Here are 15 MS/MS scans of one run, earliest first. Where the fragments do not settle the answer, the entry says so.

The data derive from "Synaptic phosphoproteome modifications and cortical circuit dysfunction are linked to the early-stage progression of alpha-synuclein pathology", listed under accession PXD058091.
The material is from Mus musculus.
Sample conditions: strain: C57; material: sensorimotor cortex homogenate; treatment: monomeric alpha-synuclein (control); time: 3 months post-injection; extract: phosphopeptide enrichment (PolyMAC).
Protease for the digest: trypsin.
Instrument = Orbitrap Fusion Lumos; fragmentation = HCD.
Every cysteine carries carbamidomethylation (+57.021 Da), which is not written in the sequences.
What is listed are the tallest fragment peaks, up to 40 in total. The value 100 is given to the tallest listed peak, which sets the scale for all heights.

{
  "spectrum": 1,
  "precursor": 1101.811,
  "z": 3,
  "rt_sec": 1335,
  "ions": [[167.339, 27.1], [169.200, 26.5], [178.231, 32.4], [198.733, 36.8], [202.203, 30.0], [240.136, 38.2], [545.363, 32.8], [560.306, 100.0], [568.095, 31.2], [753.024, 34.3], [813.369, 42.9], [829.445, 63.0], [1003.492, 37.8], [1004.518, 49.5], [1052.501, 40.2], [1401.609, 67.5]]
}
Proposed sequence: AASPTRSSSSASQSNHSCTSMPSS(+79.97)PATPASGTK picked at isotope +1
Match confidence: very low, 10%
Other candidates: AAS(+79.97)PTRSSSSASQSNHSCTSMPSSPATPASGTK picked at isotope +1 (very low, 10%); AASPTRSSSSASQSNHS(+79.97)CTSMPSSPATPASGTK picked at isotope +1 (very low, 5%)
Assigned peaks (first sequence): 560.306 = y6, 829.445 = y9 +PAT, 1003.492 = b11, 1401.609 = b15-H2O, 813.369 = b17-H2O^2

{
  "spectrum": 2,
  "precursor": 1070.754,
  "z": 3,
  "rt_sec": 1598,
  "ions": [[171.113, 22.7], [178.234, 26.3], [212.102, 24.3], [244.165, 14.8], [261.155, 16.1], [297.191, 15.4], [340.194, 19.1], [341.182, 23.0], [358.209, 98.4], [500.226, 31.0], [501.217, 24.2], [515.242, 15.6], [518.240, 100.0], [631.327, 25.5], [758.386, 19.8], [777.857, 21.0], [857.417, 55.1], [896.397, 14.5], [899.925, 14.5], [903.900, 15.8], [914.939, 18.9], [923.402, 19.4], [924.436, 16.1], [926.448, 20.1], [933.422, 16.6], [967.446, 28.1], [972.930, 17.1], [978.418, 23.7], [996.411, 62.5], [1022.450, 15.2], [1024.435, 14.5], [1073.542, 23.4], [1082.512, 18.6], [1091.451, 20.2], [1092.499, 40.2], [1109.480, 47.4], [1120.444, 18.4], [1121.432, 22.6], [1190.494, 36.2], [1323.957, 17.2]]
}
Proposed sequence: TPDGGHSSQEIKSETSS(+79.97)NPS(+79.97)S(+79.97)PEICPNK
Match confidence: low, 40%
Other candidates: TPDGGHSSQEIKSETS(+79.97)SNPS(+79.97)S(+79.97)PEICPNK (very low, 35%); TPDGGHSSQEIKS(+79.97)ETSSNPS(+79.97)S(+79.97)PEICPNK (very low, 5%)
Assigned peaks (first sequence): 261.155 = y2 +NK, 358.209 = y3 +P, 518.240 = y4 +C, 631.327 = y5 +I, 857.417 = y7 +PE, 1024.435 = y8 +S(+79.97), 996.411 = b10, 1109.480 = b11 +I, 777.857 = b15^2, 341.182 = y3-NH3, 500.226 = y4-H2O, 501.217 = y4-NH3, 926.448 = y8-H3PO4, 1190.494 = y10-H3PO4, 171.113 = a2, 212.102 = NP internal

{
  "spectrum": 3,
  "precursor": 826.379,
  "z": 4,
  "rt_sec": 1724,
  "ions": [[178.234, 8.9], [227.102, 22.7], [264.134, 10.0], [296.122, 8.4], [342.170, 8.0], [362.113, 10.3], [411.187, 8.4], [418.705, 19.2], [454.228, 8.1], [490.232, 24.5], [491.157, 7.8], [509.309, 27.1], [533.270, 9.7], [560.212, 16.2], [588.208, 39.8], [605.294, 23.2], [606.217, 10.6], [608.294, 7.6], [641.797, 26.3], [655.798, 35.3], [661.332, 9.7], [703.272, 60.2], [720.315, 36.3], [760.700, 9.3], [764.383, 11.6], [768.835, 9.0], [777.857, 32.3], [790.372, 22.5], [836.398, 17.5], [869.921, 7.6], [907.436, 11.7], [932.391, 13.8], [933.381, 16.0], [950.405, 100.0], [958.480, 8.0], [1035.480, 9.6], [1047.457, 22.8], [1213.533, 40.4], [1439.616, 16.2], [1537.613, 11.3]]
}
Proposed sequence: no peptide assigned

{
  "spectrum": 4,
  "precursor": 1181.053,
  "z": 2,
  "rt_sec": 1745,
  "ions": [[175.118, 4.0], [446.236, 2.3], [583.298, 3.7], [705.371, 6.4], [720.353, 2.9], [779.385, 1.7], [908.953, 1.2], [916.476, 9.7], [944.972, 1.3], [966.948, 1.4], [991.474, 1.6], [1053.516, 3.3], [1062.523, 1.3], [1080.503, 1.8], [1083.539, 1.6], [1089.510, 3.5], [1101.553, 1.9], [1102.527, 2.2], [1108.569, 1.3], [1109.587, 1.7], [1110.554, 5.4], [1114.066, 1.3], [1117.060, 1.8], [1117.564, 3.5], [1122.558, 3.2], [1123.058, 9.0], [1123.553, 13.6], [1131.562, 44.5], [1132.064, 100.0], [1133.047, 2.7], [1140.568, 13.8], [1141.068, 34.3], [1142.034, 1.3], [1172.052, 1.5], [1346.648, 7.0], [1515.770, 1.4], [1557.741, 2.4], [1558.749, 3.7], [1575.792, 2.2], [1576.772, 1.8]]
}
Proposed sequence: LSYAGGRPPSYAGS(+79.97)PVHHAAER picked at isotope +1
Match confidence: moderate, 75%
Other candidates: LSYAGGRPPS(+79.97)YAGSPVHHAAER picked at isotope +1 (very low, 15%)
Assigned peaks (first sequence): 175.118 = y1 +R, 446.236 = y4 +AAE, 583.298 = y5 +H, 720.353 = y6 +H, 916.476 = y8 +PV, 1080.503 = y20^2, 705.371 = b7, 1557.741 = y15-H3PO4, 779.385 = y15-H3PO4^2, 1346.648 = b14-H3PO4, 908.953 = b18-H3PO4^2, 1131.562 = precursor-H3PO4^2, 1172.052 = precursor-NH3^2, 1132.064 = precursor-H3PO4^2 iso1, 1558.749 = y15-H3PO4 iso1

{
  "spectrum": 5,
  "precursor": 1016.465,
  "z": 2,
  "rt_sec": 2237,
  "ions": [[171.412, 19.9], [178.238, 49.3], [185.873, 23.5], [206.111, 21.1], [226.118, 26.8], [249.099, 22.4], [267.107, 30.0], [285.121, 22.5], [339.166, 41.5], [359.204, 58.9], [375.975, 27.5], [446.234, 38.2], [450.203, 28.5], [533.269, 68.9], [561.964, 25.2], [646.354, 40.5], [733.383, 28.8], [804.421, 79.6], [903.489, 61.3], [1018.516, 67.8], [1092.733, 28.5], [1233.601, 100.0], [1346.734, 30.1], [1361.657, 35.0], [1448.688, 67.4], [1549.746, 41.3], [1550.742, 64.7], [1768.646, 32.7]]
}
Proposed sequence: QSS(+79.97)VTSQSQDVASLSSPSR picked at isotope +1
Match confidence: low, 55%
Other candidates: QS(+79.97)SVTSQSQDVASLSSPSR picked at isotope +1 (low, 45%)
Assigned peaks (first sequence): 359.204 = y3 +PSR, 446.234 = y4 +S, 533.269 = y5 +S, 646.354 = y6 +L, 733.383 = y7 +S, 804.421 = y8 +A, 903.489 = y9 +V, 1018.516 = y10 +D, 1233.601 = y12 +SQ, 1361.657 = y13 +Q, 1448.688 = y14 +S, 1549.746 = y15 +T, 285.121 = b3-H3PO4, 1550.742 = y15 iso1

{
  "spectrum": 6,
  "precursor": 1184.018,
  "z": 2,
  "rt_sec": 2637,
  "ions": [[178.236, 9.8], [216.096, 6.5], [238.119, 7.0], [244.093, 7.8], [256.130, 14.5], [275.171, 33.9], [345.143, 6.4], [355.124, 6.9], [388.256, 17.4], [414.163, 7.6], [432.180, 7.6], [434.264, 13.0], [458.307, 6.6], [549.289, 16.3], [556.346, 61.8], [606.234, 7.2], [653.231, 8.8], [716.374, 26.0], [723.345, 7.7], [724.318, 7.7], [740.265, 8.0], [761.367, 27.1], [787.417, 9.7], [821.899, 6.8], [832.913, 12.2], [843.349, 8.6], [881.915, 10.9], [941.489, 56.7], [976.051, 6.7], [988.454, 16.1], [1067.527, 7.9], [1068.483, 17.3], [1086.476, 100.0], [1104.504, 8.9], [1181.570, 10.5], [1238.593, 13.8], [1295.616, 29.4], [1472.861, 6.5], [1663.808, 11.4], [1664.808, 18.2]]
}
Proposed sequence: SSSSGAEPSALGGGGGS(+79.97)PGACPALGAK
Match confidence: high, 90%
Intensity explained: 48%
Assigned peaks: 275.171 = y3 +GAK, 388.256 = y4 +L, 556.346 = y6 +PA, 716.374 = y7 +C, 787.417 = y8 +A, 941.489 = y10 +PG, 606.234 = b7, 1067.527 = y12-H3PO4, 1181.570 = y14-H3PO4, 1238.593 = y15-H3PO4, 1295.616 = y16-H3PO4, 244.093 = b3-H2O, 843.349 = b10-H2O, 238.119 = PSA-H2O internal, 256.130 = PSA internal, 345.143 = SGAE internal

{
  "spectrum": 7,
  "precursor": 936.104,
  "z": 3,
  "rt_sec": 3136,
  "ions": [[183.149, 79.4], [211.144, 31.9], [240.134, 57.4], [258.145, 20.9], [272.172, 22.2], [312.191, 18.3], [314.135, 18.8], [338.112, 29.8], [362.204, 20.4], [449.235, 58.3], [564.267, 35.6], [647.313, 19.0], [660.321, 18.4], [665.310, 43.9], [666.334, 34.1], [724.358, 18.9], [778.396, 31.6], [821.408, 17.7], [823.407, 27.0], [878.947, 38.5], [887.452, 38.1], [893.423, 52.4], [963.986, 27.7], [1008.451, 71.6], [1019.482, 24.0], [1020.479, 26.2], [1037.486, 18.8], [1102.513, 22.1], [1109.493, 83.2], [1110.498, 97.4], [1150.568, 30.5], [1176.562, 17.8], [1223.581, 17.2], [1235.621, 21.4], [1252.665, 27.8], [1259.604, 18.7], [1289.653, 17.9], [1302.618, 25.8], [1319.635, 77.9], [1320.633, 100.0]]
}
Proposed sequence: VGTPTDIHSEKELPIT(+79.97)N(+0.98)DITDSSQK
Match confidence: high, 85%
Intensity explained: 34%
Assigned peaks: 362.204 = y3 +SQK, 449.235 = y4 +S, 564.267 = y5 +D, 665.310 = y6 +T, 778.396 = y7 +I, 893.423 = y8 +D, 1008.451 = y9 +N(+0.98), 258.145 = b3 +VGT, 821.408 = b8, 1037.486 = b10 +SE, 240.134 = b3-H2O, 1019.482 = b10-H2O, 314.135 = PTD internal, 1020.479 = b10-H2O iso1

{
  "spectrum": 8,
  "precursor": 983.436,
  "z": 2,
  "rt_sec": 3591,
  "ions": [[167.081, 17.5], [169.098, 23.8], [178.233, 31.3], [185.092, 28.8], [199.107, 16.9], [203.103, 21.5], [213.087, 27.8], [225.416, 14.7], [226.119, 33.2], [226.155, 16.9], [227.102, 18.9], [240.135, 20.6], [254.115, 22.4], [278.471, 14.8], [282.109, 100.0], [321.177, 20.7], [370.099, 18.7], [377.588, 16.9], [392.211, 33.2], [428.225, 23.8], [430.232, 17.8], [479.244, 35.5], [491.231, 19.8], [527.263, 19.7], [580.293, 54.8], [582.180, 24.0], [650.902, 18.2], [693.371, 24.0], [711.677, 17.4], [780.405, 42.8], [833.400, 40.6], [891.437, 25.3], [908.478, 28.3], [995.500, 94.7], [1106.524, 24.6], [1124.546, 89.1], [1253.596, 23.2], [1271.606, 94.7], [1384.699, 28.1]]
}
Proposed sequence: TTS(+79.97)PDLFESQSLTSASSK
Match confidence: very high, 98%
Intensity explained: 64%
Assigned peaks: 321.177 = y3 +SSK, 392.211 = y4 +A, 479.244 = y5 +S, 580.293 = y6 +T, 693.371 = y7 +L, 780.405 = y8 +S, 908.478 = y9 +Q, 995.500 = y10 +S, 1124.546 = y11 +E, 1271.606 = y12 +F, 1384.699 = y13 +L, 203.103 = b2 +TT, 370.099 = b3 +S(+79.97), 582.180 = b5 +PD, 891.437 = y9-NH3, 1106.524 = y11-H2O, 1253.596 = y12-H2O, 833.400 = y16-H3PO4^2, 185.092 = b2-H2O, 213.087 = PD internal, 430.232 = QSLT internal

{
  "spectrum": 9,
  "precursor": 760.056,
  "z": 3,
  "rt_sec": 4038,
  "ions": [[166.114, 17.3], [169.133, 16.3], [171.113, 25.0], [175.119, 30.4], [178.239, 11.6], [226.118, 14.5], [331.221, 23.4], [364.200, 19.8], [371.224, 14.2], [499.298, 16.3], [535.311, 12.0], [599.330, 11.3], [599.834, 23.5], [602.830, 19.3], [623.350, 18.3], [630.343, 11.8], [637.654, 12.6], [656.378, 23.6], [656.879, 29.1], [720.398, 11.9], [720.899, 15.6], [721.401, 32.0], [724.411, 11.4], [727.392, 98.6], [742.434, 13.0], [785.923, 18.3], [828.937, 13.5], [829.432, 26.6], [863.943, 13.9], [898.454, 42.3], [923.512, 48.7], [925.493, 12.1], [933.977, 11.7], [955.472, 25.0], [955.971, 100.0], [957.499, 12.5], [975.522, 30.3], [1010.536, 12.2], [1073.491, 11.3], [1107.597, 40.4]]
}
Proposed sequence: KASGPLS(+79.97)PPTGPPSPVPMGPAVR picked at isotope +1
Match confidence: moderate, 75%
Other candidates: KAS(+79.97)GPLSPPTGPPSPVPMGPAVR picked at isotope +1 (very low, 10%)
Assigned peaks (first sequence): 175.119 = y1 +R, 499.298 = y5, 630.343 = y6 +M, 727.392 = y7 +P, 364.200 = y7^2, 923.512 = y9 +PV, 1010.536 = y10 +S, 1107.597 = y11 +P, 602.830 = y12^2 +P, 623.350 = b7-H3PO4, 720.398 = b8-H3PO4, 975.522 = b11-H3PO4, 226.118 = GPA internal, 721.401 = b8-H3PO4 iso1

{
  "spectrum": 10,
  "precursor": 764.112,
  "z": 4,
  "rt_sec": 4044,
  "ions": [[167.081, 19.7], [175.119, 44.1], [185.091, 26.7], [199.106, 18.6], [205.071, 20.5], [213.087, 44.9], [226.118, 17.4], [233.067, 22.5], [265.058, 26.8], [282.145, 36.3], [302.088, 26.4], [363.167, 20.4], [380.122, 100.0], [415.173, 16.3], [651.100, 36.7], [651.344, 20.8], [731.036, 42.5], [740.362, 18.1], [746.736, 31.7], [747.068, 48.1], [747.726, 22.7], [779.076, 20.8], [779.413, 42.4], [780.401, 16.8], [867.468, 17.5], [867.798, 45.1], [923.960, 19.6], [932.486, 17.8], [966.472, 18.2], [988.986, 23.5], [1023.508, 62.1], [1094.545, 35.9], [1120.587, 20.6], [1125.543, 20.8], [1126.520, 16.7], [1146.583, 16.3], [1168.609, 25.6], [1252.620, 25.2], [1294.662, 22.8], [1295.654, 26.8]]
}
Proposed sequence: QVVEYYASQGISPGAPRPSTPAMTPSPS(+79.97)P picked at isotope +1
Match confidence: low, 60%
Assigned peaks: 380.122 = y3 +PS(+79.97)P, 1125.543 = b10, 185.091 = y2-H3PO4, 265.058 = y2-H2O, 282.145 = y3-H3PO4

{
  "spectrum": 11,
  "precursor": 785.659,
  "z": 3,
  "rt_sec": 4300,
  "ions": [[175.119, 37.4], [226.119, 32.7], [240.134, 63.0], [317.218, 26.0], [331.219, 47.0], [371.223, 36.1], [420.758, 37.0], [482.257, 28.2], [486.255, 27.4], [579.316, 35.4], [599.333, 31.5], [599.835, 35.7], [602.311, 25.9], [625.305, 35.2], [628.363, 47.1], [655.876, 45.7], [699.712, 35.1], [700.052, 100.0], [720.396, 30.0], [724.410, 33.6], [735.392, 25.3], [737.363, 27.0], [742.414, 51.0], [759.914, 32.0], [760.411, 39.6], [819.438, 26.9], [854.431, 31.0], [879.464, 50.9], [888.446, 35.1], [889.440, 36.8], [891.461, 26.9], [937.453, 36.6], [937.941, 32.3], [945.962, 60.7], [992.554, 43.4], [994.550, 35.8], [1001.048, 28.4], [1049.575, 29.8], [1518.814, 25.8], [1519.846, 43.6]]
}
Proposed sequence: AVDS(+79.97)S(+79.97)S(+79.97)EEIEVEVPVVDRR
Match confidence: moderate, 75%
Assigned peaks: 175.119 = y1 +R, 331.219 = y2 +R, 371.223 = y6^2, 420.758 = y7^2 +V, 599.333 = y10^2 +EVE, 655.876 = y11^2 +I, 720.396 = y12^2 +E, 724.410 = y6-NH3, 599.835 = y10^2 iso1

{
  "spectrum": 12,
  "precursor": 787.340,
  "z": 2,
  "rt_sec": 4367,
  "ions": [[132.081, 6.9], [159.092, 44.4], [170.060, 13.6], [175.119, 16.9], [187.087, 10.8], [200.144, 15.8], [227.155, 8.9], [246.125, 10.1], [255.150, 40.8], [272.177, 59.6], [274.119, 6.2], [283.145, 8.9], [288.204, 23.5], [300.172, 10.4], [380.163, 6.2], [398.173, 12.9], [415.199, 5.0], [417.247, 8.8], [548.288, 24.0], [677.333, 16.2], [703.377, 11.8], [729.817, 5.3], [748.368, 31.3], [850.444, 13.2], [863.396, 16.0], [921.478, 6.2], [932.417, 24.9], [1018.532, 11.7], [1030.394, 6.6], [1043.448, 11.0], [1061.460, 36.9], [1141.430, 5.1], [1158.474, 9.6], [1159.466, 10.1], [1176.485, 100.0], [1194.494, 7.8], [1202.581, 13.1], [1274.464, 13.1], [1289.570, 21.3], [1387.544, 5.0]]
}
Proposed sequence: SWDS(+79.97)PAFSNDVIR
Match confidence: very high, 98%
Intensity explained: 22%
Assigned peaks: 175.119 = y1 +R, 288.204 = y2 +I, 703.377 = y6, 850.444 = y7 +F, 921.478 = y8 +A, 1018.532 = y9 +P, 274.119 = b2 +SW, 1202.581 = y11-H3PO4, 246.125 = a2, 159.092 = imm(W)

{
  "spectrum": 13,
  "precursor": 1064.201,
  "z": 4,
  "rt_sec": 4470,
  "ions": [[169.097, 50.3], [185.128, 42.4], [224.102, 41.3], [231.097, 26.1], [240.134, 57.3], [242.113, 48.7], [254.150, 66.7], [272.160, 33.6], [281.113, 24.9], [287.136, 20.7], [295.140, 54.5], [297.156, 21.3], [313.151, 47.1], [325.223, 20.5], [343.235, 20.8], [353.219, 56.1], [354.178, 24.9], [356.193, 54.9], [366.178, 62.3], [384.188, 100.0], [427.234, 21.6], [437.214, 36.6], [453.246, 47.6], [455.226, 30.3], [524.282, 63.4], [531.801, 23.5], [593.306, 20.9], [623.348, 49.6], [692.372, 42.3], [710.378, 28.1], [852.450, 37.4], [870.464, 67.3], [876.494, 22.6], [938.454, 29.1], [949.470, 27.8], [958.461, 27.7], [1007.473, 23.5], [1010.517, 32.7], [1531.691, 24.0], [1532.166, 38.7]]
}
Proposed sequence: unassigned

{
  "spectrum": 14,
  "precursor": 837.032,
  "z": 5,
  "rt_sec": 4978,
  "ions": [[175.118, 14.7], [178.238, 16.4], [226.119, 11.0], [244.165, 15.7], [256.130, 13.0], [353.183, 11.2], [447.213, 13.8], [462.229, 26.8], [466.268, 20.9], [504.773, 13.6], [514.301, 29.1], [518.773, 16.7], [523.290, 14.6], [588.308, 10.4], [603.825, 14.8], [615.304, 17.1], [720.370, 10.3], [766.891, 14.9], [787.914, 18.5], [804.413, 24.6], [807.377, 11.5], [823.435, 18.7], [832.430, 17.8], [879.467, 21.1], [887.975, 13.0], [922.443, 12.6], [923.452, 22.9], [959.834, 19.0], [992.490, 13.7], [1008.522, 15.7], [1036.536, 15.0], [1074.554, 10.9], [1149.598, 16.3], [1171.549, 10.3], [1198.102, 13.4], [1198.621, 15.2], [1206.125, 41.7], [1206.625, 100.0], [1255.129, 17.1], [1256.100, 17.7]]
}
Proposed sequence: ATHHPAPGPGLLGPPSAIPGLQNQQLLGERVEEHS(+79.97)PLER picked at isotope +1
Match confidence: high, 90%
Intensity explained: 63%
Assigned peaks: 175.118 = y1 +R, 514.301 = y4 +PLE, 1255.129 = y21^2, 447.213 = b4, 615.304 = b6 +PA, 923.452 = b10, 462.229 = b10^2, 1036.536 = b11 +L, 518.773 = b11^2, 1206.625 = b13 +LG, 603.825 = b13^2, 720.370 = y6-H3PO4, 766.891 = y13-H3PO4^2, 807.377 = y13-NH3^2, 823.435 = y14-H3PO4^2, 1008.522 = y17-H3PO4^2, 1206.125 = y21-H3PO4^2, 226.119 = APG internal, 256.130 = PSA internal, 353.183 = PPSA internal, 466.268 = PPSAI internal, 523.290 = PSAIPG internal

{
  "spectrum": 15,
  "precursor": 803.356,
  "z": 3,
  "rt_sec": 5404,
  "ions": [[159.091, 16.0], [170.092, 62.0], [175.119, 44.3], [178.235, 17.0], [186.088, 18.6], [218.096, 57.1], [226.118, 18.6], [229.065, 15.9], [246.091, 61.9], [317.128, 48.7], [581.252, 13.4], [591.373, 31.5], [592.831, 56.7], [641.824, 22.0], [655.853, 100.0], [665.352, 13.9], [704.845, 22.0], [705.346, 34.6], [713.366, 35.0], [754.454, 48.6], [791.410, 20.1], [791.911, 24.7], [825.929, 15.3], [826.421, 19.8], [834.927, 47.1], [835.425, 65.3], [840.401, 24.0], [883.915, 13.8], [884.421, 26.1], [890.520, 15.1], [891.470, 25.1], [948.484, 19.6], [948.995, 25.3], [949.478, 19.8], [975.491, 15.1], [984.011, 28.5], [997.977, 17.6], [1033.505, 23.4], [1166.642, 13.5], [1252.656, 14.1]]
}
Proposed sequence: NMANLSGVN(+0.98)GS(+79.97)PQS(+79.97)ALDFIRR
Match confidence: high, 85%
Intensity explained: 39%
Assigned peaks: 175.119 = y1 +R, 591.373 = y4 +FIR, 890.520 = y7 +ALD, 641.824 = y10^2 +PQS(+79.97), 246.091 = b2 +NM, 317.128 = b3 +A, 592.831 = y10-H3PO4^2, 704.845 = y12-H3PO4^2, 840.401 = y15-H3PO4^2, 883.915 = y16-H3PO4^2, 229.065 = b2-NH3, 218.096 = a2, 705.346 = y12-H3PO4^2 iso1, 884.421 = y16-H3PO4^2 iso1